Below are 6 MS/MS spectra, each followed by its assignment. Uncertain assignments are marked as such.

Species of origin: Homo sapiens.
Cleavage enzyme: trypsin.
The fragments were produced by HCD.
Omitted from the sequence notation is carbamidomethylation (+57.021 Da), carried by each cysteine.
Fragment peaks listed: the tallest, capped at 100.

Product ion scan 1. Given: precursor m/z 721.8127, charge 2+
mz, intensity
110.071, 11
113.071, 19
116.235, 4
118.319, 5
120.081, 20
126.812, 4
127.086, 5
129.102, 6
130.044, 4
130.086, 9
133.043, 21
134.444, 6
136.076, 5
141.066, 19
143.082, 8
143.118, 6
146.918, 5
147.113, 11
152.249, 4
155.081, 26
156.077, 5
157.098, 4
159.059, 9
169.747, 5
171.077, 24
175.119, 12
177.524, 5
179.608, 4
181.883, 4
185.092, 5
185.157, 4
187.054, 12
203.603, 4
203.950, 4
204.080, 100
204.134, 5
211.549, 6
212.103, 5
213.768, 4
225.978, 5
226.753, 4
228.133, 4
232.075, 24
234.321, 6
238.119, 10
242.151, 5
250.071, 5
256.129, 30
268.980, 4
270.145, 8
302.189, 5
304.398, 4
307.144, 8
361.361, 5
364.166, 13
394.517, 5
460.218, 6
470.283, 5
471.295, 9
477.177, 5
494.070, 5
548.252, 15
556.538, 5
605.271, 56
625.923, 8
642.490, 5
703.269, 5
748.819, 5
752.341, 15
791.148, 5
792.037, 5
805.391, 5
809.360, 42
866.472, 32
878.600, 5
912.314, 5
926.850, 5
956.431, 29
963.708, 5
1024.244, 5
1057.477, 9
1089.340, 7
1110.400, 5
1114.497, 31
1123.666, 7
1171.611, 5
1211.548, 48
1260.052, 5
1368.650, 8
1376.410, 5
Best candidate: CAPGTFGFGPSGCK
ID confidence: 0.99
Precursor mass error: -0.7 ppm
From protein: Laminin subunit beta-1 (LAMB1, P07942)
Protein's organism: Homo sapiens
Precursor neutral mass: 1441.611 Da
Order taken from the database: C1-A2, P10-S11
Explained peaks:
120.081  imm F
127.086  internal-PG-CO
129.102  y1-H2O
130.086  y1-NH3
133.043  a1
147.113  y1
155.081  internal-PG
157.098  internal-PS-CO
185.092  internal-PS
204.080  a2
232.075  b2
238.119  internal-PGT-H2O
256.129  internal-PGT
307.144  y2
364.166  y3
460.218  internal-PGTFG
548.252  y5
605.271  y6
752.341  y7
809.360  y8
956.431  y9
1057.477  y10
1114.497  y11
1211.548  y12

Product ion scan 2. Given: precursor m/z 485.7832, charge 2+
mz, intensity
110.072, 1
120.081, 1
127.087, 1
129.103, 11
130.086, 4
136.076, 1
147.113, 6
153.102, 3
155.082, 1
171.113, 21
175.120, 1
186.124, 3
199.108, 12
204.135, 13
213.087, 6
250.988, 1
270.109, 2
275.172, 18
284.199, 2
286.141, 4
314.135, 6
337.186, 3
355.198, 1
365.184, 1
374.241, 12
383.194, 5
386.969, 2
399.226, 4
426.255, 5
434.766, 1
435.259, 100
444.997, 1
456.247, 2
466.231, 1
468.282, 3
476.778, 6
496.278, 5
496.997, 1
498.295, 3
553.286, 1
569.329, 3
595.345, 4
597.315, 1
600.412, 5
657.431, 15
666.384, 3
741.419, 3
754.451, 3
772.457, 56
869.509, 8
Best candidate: TPN[Deamidated]GIIVAGK
ID confidence: 0.99
Precursor mass error: +2.4 ppm
From protein: Phosphorylase b kinase regulatory subunit beta (PHKB, Q93100)
Protein's organism: Homo sapiens
Precursor neutral mass: 969.552 Da
Order taken from the database: none
Explained peaks:
129.103  y1-H2O
130.086  y1-NH3
147.113  y1
171.113  a2
186.124  y2-H2O
199.108  b2
204.135  y2
213.087  internal-PN[Deamidated]
270.109  internal-PN[Deamidated]G
275.172  y3
284.199  internal-GII
286.141  a3
314.135  b3
374.241  y4
383.194  internal-PN[Deamidated]GI
399.226  internal-N[Deamidated]GII
435.259  y9(2+)
466.231  b5-H2O
476.778  prec-H2O(2+)
496.278  internal-PN[Deamidated]GII
595.345  internal-PN[Deamidated]GIIV
600.412  y6
657.431  y7
772.457  y8
869.509  y9

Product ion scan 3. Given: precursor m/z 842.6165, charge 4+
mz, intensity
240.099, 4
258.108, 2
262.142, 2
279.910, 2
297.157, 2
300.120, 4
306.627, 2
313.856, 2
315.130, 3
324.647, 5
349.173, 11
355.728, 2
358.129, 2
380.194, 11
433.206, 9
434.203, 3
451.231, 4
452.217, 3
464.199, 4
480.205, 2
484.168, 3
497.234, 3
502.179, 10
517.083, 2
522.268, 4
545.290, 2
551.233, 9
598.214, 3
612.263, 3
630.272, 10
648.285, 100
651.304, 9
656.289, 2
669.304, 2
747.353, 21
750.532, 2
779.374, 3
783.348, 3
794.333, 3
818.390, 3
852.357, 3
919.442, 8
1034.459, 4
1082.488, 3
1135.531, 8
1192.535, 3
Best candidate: NAEQN[Deamidated]GPVDGQGDNPGPQAAEQGTDTAVPSDSDK
ID confidence: 0.75
Other contenders: NAEQ[Deamidated]NGPVDGQGDNPGPQAAEQGTDTAVPSDSDK (0.10)
From protein: Heat shock 70 kDa protein 4 (HSPA4, P34932)
Protein's organism: Homo sapiens
Precursor neutral mass: 3366.437 Da
Explained peaks (top candidate):
240.099  internal-EQ-H2O
258.108  internal-EQ
262.142  y2
297.157  internal-PQA
300.120  internal-PSD
315.130  b3
324.647  y6(2+)
349.173  y3
380.194  internal-PGPQ
451.231  internal-PGPQA
464.199  y4
497.234  internal-PVDGQ
502.179  internal-PSDSD
522.268  internal-PGPQAA
551.233  y5
598.214  b6-NH3
630.272  y6-H2O
648.285  y6
747.353  y7
794.333  b8-NH3
818.390  y8
919.442  y9
1034.459  y10
1192.535  y12

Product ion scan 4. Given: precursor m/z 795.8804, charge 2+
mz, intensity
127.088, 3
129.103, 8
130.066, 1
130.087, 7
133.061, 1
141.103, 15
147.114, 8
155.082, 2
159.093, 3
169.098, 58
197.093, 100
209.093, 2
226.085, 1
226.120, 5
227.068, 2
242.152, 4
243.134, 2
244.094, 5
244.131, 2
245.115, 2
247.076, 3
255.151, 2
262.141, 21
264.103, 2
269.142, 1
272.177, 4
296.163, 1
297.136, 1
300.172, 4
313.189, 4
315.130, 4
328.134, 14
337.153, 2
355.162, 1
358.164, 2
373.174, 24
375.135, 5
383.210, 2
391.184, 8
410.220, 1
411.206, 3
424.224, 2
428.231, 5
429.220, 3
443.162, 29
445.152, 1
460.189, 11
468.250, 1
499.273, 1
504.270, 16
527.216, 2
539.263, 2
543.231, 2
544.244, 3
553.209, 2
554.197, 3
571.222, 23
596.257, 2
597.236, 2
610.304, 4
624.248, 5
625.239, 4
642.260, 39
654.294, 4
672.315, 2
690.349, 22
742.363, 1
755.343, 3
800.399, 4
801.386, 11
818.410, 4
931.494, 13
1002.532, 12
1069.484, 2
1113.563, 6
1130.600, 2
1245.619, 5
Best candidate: [Acetyl]-TAMDQALQWLEDK
ID confidence: 0.99
Precursor mass error: +4.2 ppm
Precursor neutral mass: 1589.746 Da
Order taken from the database: T1-M3
Explained peaks:
129.103  y1-H2O
130.087  y1-NH3
147.114  y1
159.093  imm W
197.093  b2-H2O
242.152  internal-LQ
243.134  internal-LE
244.094  internal-DQ
244.131  y2-H2O
245.115  y2-NH3
247.076  internal-MD
262.141  y2
272.177  internal-WL-CO
300.172  internal-WL
313.189  internal-QAL
315.130  internal-DQA
328.134  b3-H2O
358.164  internal-LED
373.174  y3-H2O
375.135  internal-MDQ
391.184  y3
428.231  internal-LQW
443.162  b4-H2O
499.273  internal-ALQW
504.270  y4
544.244  internal-WLED
571.222  b5-H2O
642.260  b6-H2O
690.349  y5
755.343  b7-H2O
800.399  y6-H2O
801.386  y6-NH3
818.410  y6
931.494  y7
1002.532  y8
1069.484  b9-H2O
1113.563  y9-NH3
1130.600  y9
1245.619  y10

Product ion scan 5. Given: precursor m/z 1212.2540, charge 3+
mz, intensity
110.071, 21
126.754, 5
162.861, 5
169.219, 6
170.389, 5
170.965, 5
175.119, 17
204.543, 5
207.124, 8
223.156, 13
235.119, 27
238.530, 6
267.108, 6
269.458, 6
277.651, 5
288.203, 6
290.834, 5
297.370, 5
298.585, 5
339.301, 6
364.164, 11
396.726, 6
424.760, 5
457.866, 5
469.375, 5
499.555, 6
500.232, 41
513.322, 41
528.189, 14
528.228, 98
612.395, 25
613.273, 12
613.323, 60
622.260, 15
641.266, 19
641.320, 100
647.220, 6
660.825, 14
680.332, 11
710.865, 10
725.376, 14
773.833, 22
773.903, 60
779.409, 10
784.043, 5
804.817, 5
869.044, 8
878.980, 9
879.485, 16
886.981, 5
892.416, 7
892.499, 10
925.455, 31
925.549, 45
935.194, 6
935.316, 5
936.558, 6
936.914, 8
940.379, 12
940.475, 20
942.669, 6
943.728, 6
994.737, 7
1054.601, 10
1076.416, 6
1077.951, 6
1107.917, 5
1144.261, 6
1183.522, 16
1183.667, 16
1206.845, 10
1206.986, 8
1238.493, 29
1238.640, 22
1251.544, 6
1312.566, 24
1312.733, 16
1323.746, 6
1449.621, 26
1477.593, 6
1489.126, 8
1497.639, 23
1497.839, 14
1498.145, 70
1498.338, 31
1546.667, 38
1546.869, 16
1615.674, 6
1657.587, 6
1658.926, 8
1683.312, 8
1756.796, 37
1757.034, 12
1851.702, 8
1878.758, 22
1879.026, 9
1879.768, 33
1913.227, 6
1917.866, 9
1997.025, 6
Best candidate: FGGEHIPNSPFHVLACDPLPHEEEPSEVPQLR
ID confidence: 0.60
Precursor neutral mass: 3633.740 Da
Explained peaks:
110.071  imm H
175.119  y1
288.203  y2
513.322  y4
528.228  b5

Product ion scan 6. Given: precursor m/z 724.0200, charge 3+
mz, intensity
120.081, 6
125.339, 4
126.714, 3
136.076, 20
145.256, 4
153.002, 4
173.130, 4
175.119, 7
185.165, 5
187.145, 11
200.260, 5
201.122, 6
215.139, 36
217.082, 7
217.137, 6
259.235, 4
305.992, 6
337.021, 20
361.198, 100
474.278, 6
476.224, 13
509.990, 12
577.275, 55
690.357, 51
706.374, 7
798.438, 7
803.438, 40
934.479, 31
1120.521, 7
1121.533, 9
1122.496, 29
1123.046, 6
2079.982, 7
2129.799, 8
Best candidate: VTEENKEEYIMLLTDWR picked at isotope +1
ID confidence: 0.85
Other contenders: VTEEN[Deamidated]KEEYIMLLTDWR (0.05)
From protein: NEDD4-like E3 ubiquitin-protein ligase WWP2 (WWP2, O00308)
Protein's organism: Homo sapiens
Precursor neutral mass: 2169.038 Da (M+1 peak)
Order taken from the database: V1-T2, E3-Y9
Explained peaks (top candidate):
136.076  imm Y
173.130  a2
175.119  y1
187.145  internal-LT-CO
201.122  b2
215.139  internal-LT
217.082  internal-TD
361.198  y2
476.224  y3
577.275  y4
690.357  y5
803.438  y6
934.479  y7
1122.496  b9